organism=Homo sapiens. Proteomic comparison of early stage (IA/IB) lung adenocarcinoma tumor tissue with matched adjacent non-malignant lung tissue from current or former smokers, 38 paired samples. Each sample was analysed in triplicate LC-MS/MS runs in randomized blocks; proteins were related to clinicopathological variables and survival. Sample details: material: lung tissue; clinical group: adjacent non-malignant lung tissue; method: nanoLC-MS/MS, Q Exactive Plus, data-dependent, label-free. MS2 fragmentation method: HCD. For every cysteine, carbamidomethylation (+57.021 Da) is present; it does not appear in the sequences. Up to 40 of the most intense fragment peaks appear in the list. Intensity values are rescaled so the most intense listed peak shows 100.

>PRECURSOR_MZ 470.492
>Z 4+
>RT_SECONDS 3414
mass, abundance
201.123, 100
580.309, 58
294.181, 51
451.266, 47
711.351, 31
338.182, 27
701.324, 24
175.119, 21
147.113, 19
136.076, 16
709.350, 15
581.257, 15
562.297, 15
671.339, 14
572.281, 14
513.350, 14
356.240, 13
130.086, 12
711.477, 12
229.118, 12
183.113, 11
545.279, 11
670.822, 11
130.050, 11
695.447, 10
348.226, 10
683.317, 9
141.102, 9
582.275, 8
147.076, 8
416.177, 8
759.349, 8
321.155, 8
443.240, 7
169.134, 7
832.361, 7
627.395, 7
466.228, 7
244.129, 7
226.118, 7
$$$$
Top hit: DLQN(deam)NKITEIKDGDFK
P(correct): 35%
Close rivals: DLQNN(deam)KITEIKDGDFK (35%); DLQ(deam)NNKITEIKDGDFK (20%)
The site of the modification is ambiguous.
Organism: Homo sapiens
Precursor neutral mass: 1877.939 Da
Annotation for the first candidate:
* 130.086 = y1-NH3
* 147.113 = y1
* 201.123 = a2
* 229.118 = b2
* 294.181 = y2
* 416.177 = internal-KDGD
* 466.228 = y4
* 581.257 = y5
* 709.350 = y6